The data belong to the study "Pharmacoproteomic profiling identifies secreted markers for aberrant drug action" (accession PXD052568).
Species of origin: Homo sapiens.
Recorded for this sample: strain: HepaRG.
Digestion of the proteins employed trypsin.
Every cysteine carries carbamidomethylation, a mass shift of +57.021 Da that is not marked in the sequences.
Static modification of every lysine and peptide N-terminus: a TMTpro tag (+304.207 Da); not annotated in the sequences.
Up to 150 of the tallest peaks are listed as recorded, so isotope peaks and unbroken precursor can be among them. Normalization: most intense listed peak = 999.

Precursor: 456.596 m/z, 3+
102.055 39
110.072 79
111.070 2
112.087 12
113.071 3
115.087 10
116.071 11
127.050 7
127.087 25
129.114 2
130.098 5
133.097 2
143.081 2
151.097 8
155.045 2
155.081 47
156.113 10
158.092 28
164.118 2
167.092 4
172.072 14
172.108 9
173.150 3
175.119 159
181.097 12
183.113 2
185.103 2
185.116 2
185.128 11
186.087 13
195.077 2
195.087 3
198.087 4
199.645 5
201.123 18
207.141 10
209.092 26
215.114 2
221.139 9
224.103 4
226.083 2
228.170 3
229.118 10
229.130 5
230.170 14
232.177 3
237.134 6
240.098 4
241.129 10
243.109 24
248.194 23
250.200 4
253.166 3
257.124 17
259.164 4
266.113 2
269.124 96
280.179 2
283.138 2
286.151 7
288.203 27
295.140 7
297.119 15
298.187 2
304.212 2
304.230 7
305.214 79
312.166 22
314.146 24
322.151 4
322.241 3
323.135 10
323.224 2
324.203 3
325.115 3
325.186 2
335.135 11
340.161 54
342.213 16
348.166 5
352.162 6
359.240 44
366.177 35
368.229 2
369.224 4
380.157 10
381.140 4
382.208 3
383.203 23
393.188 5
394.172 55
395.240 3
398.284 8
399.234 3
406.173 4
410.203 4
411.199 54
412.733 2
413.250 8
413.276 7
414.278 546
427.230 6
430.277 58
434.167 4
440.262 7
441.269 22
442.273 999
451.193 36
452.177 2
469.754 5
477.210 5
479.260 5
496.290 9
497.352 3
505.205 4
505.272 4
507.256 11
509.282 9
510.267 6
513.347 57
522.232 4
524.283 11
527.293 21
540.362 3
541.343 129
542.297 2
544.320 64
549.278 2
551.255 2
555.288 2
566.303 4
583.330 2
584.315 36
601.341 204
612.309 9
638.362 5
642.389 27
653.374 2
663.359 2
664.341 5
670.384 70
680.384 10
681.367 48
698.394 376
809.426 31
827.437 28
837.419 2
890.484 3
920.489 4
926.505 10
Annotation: y1+ +R at 175.119, y2+ +I at 288.203, y3+ +A at 359.240, y4+ +A at 430.277, y5+ +N at 544.320, y6+ +G at 601.341, y7+ +P at 698.394, y8+ +E at 827.437, y9+ +V at 926.505, b1+ +H at 442.273, b2+ +V at 541.343, b3+ +E at 670.384, b5++ +PG at 412.733, b6++ +N at 469.754, b7++ +A at 505.272, y1-NH3+ at 158.092, y3-NH3+ at 342.213, y4-NH3+ at 413.250, y5-NH3+ at 527.293, y6-NH3+ at 584.315, y7-NH3+ at 681.367, y8-H2O+ at 809.426, b6-H2O+ at 920.489, a1+ at 414.278, a2+ at 513.347, a3+ at 642.389, internal AA-CO at 115.087, internal PG-CO at 127.087, internal AA at 143.081, internal PG at 155.081, internal GN at 172.072, internal AI at 185.128, internal NA at 186.087, internal VE-CO at 201.123, internal VE at 229.118, internal GNA at 243.109, internal NAA at 257.124, internal PGN at 269.124, internal GNAA at 314.146, internal PGNA at 340.161, internal PGNAA at 411.199, internal PGNAAI at 524.283, imm(E) at 102.055, imm(H) at 110.072, imm(R-NH3) at 112.087, imm(R) at 129.114, whole tag at 305.214
Rank 1: HVEPGNAAIR (confident, 99%)
Chemical formula: C53[13C]7H99N17[15N]2O17
Calculated monoisotopic mass: 1366.7642 Da
Backbone bonds with an ion: 9 of 9
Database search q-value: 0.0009
Organism: Homo sapiens